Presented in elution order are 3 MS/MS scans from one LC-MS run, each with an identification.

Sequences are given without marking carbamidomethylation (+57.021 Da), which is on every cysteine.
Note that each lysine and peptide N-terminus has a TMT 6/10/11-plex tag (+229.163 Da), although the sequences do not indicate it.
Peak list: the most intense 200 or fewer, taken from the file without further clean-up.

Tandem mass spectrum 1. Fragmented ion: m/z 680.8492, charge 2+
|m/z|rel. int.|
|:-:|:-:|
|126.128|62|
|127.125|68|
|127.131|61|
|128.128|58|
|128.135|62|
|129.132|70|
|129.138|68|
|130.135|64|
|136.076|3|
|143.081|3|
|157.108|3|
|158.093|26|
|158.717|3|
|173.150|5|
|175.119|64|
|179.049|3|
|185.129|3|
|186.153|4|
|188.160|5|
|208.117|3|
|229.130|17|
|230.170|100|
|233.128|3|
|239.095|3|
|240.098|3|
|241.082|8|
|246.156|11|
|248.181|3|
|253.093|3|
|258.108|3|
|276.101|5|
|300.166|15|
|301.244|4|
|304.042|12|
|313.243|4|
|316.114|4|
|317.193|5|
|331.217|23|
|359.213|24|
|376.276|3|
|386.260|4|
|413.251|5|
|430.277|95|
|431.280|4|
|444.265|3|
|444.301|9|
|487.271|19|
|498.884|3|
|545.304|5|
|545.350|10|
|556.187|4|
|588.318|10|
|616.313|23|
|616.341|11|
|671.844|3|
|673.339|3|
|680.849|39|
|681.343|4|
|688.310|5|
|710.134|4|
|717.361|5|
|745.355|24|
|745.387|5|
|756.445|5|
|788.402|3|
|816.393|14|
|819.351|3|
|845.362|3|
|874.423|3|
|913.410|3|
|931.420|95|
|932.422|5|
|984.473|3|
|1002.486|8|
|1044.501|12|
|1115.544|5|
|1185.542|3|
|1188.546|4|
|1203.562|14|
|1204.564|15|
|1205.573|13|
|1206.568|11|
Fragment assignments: 175.12 [y1], 246.16 [y2], 317.19 [y3], 430.28 [y4], 545.30 [y5], 616.34 [y6], 745.39 [y7], 874.42 [y8], 1002.49 [y9], 359.21 [b1], 487.27 [b2], 616.31 [b3], 745.36 [b4], 816.39 [b5], 931.42 [b6], 1044.50 [b7], 1115.54 [b8], 157.11 [y1-H2O], 158.09 [y1-NH3], 229.13 [y2-NH3], 300.17 [y3-NH3], 413.25 [y4-NH3], 984.47 [y9-H2O], 913.41 [b6-H2O], 331.22 [a1], 588.32 [a3], 717.36 [a4], 788.40 [a5], 671.84 [p-H2O 2+], 680.85 [p 2+], 143.08 [internal AA], 185.13 [internal IA], 240.10 [internal QE-H2O], 258.11 [internal QE], 316.11 [internal EAD], 230.17 [cleaved tag], 126.13 [tag reporter], 127.13 [tag reporter], 127.13 [tag reporter], 128.13 [tag reporter], 128.14 [tag reporter], 129.13 [tag reporter], 129.14 [tag reporter], 130.14 [tag reporter], 431.28 [y4 iso1], 932.42 [b6 iso1]
Best candidate: EQEEADIAAR, very strong

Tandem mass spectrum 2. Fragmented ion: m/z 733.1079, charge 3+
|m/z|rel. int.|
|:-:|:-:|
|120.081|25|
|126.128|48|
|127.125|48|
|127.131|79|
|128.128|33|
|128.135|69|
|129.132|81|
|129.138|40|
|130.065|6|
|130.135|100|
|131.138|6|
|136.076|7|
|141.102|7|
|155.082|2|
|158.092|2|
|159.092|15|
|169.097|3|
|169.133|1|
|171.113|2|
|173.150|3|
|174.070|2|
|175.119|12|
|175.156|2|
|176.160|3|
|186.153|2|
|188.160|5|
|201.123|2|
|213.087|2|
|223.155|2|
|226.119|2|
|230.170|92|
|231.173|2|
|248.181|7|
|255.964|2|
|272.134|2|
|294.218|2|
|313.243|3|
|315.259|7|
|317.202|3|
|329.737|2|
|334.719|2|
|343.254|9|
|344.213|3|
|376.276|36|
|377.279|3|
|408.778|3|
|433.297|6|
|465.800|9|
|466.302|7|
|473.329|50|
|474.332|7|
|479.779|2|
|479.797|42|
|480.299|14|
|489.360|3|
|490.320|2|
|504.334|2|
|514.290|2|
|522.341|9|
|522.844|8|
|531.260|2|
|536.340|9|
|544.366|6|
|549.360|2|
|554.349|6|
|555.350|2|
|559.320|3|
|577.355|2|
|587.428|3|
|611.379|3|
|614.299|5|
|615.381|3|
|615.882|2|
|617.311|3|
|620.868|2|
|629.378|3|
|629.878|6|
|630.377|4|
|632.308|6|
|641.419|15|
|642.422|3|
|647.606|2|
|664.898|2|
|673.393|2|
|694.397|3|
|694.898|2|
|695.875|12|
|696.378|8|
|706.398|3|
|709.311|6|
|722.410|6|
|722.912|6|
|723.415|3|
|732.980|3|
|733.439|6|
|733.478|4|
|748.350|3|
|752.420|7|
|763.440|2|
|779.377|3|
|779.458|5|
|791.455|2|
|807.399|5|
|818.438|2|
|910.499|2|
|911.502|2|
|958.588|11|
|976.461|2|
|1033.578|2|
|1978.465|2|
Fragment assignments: 376.28 [y1], 473.33 [y2], 544.37 [y3], 641.42 [y4], 587.43 [b1], 294.22 [b1 2+], 329.74 [b2 2+], 958.59 [b4], 479.80 [b4 2+], 536.34 [b5 2+], 629.38 [b6 2+], 664.90 [b7 2+], 722.41 [b8 2+], 620.87 [b6-NH3 2+], 159.09 [immonium W], 230.17 [cleaved tag], 126.13 [tag reporter], 127.13 [tag reporter], 127.13 [tag reporter], 128.13 [tag reporter], 128.14 [tag reporter], 129.13 [tag reporter], 129.14 [tag reporter], 130.14 [tag reporter], 131.14 [tag reporter], 231.17 [cleaved tag iso1], 377.28 [y1 iso1], 474.33 [y2 iso1], 480.30 [b4 2+ iso1], 642.42 [y4 iso1], 722.91 [b8 2+ iso1], 723.42 [b8 2+ iso2]
Best candidate: KAWNIWADIPAPK, very strong

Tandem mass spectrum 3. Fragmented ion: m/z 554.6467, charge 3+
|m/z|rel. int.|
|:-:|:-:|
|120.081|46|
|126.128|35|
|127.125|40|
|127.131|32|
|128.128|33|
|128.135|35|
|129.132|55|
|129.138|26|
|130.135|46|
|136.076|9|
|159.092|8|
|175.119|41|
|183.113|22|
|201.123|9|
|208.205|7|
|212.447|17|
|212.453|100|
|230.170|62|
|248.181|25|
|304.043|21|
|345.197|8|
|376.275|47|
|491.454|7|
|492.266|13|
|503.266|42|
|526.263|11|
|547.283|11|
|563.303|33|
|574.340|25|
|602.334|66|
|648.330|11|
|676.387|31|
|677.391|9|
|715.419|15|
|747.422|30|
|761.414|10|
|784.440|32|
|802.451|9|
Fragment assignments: 175.12 [y1], 547.28 [y5], 648.33 [y6], 761.41 [y7], 345.20 [b1], 503.27 [b3], 602.33 [b4], 715.42 [b5], 802.45 [b6], 784.44 [b6-H2O], 574.34 [a4], 230.17 [cleaved tag], 126.13 [tag reporter], 127.13 [tag reporter], 127.13 [tag reporter], 128.13 [tag reporter], 128.14 [tag reporter], 129.13 [tag reporter], 129.14 [tag reporter], 130.14 [tag reporter]
Best candidate: DTGVISVLTSGLDR, very strong

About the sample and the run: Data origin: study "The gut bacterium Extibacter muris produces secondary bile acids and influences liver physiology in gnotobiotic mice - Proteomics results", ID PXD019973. The analysed material came from Mus musculus. Conditions of this sample: material: liver. The peptides result from digestion with trypsin. The mass spectrometer was Q Exactive HF.